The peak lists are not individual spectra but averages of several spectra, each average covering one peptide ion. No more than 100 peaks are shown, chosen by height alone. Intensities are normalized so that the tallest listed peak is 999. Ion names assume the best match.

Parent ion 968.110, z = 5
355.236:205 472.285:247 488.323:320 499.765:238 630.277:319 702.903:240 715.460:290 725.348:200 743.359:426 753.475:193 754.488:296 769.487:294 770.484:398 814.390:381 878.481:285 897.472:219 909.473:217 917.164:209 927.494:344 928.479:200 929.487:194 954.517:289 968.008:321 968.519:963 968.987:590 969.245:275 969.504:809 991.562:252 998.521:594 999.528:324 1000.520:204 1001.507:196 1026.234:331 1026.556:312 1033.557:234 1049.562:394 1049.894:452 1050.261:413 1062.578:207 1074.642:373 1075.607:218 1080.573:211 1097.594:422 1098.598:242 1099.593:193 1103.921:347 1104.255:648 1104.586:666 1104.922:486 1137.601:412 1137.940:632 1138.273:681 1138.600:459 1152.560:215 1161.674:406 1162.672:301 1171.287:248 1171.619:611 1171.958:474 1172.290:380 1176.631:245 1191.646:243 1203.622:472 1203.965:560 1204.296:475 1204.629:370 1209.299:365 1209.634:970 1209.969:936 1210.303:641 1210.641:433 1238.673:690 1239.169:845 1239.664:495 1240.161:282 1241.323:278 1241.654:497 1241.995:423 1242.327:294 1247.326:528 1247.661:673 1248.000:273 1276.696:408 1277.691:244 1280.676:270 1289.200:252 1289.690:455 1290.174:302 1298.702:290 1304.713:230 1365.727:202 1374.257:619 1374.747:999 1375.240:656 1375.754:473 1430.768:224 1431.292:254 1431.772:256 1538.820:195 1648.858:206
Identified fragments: 488.323 y4+, 715.460 y6+ +NL, 1074.642 y9+ +PYV, 1161.674 y10+ +S, 1276.696 y11+ +D, 702.903 y12++ +K, 1648.858 y14+ +ED, 1238.673 y22++, 1289.200 y23++ +T, 897.472 y24+++ +L, 1374.257 y25++ +G, 1430.768 y26++ +I, 1049.562 y29+++ +ASQ, 1103.921 y30+++ +Y, 1137.601 y31+++ +T, 1171.287 y32+++ +T, 1209.634 y33+++ +N[Deamidated], 1247.326 y34+++ +I, 630.277 b6+, 743.359 b7+ +I, 814.390 b8+ +A, 927.494 b9+ +L, 998.521 b10+ +A, 1097.594 b11+ +V, 1280.676 y23-NH3++, 1365.727 y25-NH3++, 725.348 b7-H2O+, 909.473 b9-H2O+, 1080.573 b11-NH3+, 355.236 int ALAV, 999.528 b10+ iso1, 1000.520 b10+ iso2, 1001.507 b10+ iso3, 1049.894 y29+++ iso1, 1098.598 b11+ iso1, 1099.593 b11+ iso2, 1104.255 y30+++ iso1, 1104.586 y30+++ iso2, 1104.922 y30+++ iso3, 1137.940 y31+++ iso1, 1138.273 y31+++ iso2, 1138.600 y31+++ iso3, 1162.672 y10+ iso1, 1171.619 y32+++ iso1, 1171.958 y32+++ iso2, 1172.290 y32+++ iso3, 1209.969 y33+++ iso1, 1210.303 y33+++ iso2, 1210.641 y33+++ iso3, 1239.169 y22++ iso1, 1239.664 y22++ iso2, 1240.161 y22++ iso3, 1247.661 y34+++ iso1, 1248.000 y34+++ iso2, 1277.691 y11+ iso1, 1289.690 y23++ iso1, 1290.174 y23++ iso2, 1374.747 y25++ iso1, 1375.240 y25++ iso2, 1375.754 y25++ iso3, 1431.292 y26++ iso1, 1431.772 y26++ iso2
Possible peptides:
* SLDDAQIALAVIN[Deamidated]TTYASQIGLTPAKDGIFVEDKDSPYVNLIVTR - 98%
Modifications: deamidation on N13
Chemical formula: C216H347N53O72
Matched intensity: 67%
Residues the ladder does not order: S1-Q6, A17-Q19, P24-V31, E32-D33, P37-V39, N40-L41, I42-R45

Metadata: Sample source (organism): Escherichia coli. These are HCD spectra.